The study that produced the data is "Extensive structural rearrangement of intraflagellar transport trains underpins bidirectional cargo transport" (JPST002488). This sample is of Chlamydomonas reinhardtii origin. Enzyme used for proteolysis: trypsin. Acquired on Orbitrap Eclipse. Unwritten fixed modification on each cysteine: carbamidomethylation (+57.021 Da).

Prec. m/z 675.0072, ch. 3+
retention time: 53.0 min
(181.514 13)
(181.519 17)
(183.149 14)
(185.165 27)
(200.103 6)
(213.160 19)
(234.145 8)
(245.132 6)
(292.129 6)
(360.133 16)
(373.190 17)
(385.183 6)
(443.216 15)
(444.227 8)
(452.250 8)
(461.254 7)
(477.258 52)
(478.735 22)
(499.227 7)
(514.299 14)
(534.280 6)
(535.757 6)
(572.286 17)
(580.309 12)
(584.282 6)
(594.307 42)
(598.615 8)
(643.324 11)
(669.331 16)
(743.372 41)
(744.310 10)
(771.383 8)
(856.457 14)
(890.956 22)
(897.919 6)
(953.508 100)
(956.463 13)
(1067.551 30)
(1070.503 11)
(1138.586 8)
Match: LVCAQAQNANPLYQAFSK, almost certain
Chemical formula: C89H139N25O27S
Explained intensity: 68%
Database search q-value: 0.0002
Protein match: threonine synthase (CHLRE_10g451900v5, A8HZZ1)
Protein positions: 332-349
Neutral mass: 2022.000 Da
Stretches of unproven order: L1-V2, A15-F16, S17-K18
Peak labels:
y8	953.508
y8²⁺	477.258
y6	743.372
y9	1067.551
a2	185.165
b2	213.160
b3	373.190
b5	572.286
precursor-NH3³⁺	669.331
internal-CAQ	360.133
y7	856.457
b9	956.463
y5	580.309
b10	1070.503
b6	643.324
b7	771.383
b4	444.227
y4	452.250
y2	234.145
y10	1138.586
internal-AQ	200.103
y9²⁺	534.280
internal-AQNA	385.183
internal-YQ	292.129